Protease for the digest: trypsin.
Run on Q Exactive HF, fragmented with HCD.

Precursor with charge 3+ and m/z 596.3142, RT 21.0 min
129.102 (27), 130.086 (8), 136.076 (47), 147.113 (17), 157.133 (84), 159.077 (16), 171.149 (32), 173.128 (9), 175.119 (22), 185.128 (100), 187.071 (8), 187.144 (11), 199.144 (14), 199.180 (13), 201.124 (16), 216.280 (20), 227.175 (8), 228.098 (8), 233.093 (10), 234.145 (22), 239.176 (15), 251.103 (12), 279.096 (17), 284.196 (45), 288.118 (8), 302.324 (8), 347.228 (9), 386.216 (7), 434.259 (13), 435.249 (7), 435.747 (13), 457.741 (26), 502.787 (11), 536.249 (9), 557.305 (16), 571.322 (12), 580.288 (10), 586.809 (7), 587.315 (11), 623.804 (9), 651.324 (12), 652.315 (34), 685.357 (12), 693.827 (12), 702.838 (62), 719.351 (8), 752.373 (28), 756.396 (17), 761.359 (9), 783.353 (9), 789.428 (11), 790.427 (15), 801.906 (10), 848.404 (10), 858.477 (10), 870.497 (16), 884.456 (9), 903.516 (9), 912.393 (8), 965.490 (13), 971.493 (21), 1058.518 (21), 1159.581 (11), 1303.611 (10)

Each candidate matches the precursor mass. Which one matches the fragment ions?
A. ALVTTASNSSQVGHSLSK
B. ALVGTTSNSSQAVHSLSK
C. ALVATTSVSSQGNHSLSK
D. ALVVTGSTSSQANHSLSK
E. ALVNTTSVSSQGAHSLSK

Chosen: D (ALVVTGSTSSQANHSLSK). The b and y ion matches total 11 for A, 10 for B, 10 for C, 19 for D and 10 for E.

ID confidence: confident
Peaks accounted for:
ion	m/z
b2	185.128
a2	157.133
y14^2	702.838
b3	284.196
y13^2	652.315
internal VV-CO	171.149
y15^2	752.373
y1-H2O	129.102
y2	234.145
y9	971.493
y10	1058.518
y1	147.113
y7	756.396
internal VT	201.124
internal TG	159.077
internal VV	199.144
y4	434.259
y6	685.357
y14-H2O^2	693.827
y5	571.322
y16^2	801.906
y13	1303.611
y11^2	580.288
y8	884.456
y3	347.228
internal VT-CO	173.128
y12^2	623.804
y1-NH3	130.086